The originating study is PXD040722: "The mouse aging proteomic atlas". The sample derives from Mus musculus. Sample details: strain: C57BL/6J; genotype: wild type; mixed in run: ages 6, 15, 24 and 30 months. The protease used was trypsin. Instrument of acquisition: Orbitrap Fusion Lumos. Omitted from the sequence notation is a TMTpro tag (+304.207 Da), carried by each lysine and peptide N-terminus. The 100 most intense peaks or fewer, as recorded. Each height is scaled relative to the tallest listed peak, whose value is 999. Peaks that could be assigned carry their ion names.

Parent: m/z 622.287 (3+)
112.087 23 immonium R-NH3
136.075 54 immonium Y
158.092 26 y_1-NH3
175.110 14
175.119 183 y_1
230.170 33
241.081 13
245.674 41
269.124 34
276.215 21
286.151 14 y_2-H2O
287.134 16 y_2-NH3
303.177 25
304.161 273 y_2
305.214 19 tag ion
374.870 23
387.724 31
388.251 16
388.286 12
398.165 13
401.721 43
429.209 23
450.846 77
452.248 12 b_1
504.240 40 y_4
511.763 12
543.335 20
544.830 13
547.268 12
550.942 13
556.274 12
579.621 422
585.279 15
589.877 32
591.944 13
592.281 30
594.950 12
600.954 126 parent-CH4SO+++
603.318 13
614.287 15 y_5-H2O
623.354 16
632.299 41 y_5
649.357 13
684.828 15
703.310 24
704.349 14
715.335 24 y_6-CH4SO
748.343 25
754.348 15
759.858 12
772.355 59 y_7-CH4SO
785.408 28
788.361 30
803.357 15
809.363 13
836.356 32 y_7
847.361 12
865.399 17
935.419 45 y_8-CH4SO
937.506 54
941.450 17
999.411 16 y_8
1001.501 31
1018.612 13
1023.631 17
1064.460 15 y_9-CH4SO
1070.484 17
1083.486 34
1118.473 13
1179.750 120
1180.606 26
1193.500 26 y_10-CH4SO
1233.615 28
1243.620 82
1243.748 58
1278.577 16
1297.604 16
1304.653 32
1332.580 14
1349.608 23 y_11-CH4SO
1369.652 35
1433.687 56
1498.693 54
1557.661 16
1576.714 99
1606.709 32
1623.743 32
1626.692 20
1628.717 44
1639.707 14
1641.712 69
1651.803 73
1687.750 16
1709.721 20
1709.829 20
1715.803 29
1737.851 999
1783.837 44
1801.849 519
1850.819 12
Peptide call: M(ox)REEYGM(ox)QAEER, 99%
Mods: oxidation on M1 and oxidation on M7 | Formula: C69[13C]7H122N20[15N]2O28S2 | Calculated monoisotopic mass: 1863.8416 Da | Explained intensity: 21% | Species: Mus musculus | Order not fixed by the main ion series: R2-E4, G6-M7, A9-E10